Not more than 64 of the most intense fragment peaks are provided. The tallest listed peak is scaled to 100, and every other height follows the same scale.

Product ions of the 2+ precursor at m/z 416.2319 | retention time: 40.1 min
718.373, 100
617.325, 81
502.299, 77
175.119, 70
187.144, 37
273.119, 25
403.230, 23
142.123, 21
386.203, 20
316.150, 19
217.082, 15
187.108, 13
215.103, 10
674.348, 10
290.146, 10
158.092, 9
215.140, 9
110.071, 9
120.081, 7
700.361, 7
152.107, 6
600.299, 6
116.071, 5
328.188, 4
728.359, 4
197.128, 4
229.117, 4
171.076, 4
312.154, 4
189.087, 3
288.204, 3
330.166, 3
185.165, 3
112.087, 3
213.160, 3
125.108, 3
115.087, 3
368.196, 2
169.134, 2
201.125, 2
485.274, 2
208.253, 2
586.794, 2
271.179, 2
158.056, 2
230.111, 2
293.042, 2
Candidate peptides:
  ITDVLDR (prob. 99%)
Modifications: none; Precursor error: -0.6 ppm; Matched intensity: 86%; Bonds covered: 6 of 6; Protein's organism: Haloferax volcanii; Neutral mass: 830.449 Da
Peaks accounted for: Imm-R-NH3 (112.087), y1-NH3+ (158.092), y1+ (175.119), internal-VL-CO (185.165), internal-DV-CO (187.108), a2+ (187.144), internal-TD-CO (189.087), b2-H2O+ (197.128), internal-LD-CO (201.125), internal-VL (213.160), internal-DV (215.103), b2+ (215.140), internal-TD (217.082), internal-LD (229.117), y2-NH3+ (273.119), y2+ (290.146), b3-H2O+ (312.154), internal-TDV (316.150), internal-DVL (328.188), b3+ (330.166), y3-NH3+ (386.203), y3+ (403.230), y4-NH3+ (485.274), y4+ (502.299), y5-NH3+ (600.299), y5+ (617.325), y6-H2O+ (700.361), y6+ (718.373)

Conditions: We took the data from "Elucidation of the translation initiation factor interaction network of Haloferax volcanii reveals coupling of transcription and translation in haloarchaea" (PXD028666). Species: Haloferax volcanii. Sample conditions: material: cytoplasmic extract, nickel affinity eluate; extract: His6-tag co-affinity isolation, tryptic digest. Protein cleavage by trypsin. Tandem mass spectra were obtained on LTQ Orbitrap Velos by means of HCD fragmentation.